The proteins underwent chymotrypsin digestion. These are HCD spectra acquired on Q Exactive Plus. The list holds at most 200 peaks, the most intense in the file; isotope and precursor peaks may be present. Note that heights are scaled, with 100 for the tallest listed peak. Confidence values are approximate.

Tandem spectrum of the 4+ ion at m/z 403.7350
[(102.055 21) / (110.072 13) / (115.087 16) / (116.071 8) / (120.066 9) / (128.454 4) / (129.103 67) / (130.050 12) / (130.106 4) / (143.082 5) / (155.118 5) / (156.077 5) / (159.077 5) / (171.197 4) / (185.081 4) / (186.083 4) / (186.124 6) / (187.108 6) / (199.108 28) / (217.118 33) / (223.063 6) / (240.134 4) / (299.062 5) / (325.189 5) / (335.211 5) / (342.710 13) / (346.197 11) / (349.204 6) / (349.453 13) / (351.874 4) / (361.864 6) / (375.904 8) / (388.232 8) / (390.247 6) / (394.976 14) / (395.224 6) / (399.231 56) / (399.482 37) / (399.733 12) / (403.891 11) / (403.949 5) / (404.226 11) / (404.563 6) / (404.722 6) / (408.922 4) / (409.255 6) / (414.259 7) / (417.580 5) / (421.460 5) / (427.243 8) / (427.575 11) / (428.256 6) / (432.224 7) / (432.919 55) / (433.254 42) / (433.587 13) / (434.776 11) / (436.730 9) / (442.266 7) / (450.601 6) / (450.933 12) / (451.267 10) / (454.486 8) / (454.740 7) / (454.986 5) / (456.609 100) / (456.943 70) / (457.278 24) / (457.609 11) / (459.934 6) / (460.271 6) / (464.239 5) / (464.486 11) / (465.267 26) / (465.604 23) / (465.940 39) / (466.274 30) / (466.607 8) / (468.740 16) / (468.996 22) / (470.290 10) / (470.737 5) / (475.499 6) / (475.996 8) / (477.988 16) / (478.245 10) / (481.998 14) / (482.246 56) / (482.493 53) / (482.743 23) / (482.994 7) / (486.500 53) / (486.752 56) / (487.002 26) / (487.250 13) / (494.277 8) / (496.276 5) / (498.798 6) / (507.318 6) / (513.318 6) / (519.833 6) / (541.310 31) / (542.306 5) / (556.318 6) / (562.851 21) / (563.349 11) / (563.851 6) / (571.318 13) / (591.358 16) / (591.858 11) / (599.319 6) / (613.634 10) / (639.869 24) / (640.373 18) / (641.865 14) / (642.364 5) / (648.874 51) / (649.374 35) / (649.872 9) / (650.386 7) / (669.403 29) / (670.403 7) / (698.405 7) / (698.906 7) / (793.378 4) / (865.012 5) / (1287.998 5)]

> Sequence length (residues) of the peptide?
16 residues in total.

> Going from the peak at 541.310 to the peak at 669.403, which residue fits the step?
Subtraction gives 128.093, which matches the residue mass of lysine (K) (128.095).

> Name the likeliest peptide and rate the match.
LARAEKKAAGKGDVPT
Confidence: 99%

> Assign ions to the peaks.
102.055: y1-H2O; 120.066: y1; 199.108: y2-H2O; 217.118: y2; 335.211: b6++; 390.247: b7-H2O++; 399.231: prec-H2O++++; 399.482: prec-NH3++++; 399.733: prec-NH3++++ iso1; 432.919: b13+++; 433.254: b13+++ iso1; 433.587: b13+++ iso2; 434.776: b8++; 457.278: int. AEKK; 465.940: b14+++; 466.274: b14+++ iso1; 466.607: b14+++ iso2; 470.290: b9++; 498.798: b10++; 513.318: a5; 541.310: b5; 562.851: b11++; 563.349: b11++ iso1; 563.851: b11++ iso2; 591.358: b12++; 591.858: b12++ iso1; 639.869: b13-H2O++; 640.373: b13-H2O++ iso1; 648.874: b13++; 649.374: b13++ iso1; 649.872: b13++ iso2; 669.403: b6; 670.403: b6 iso1; 698.405: b14++; 698.906: b14++ iso1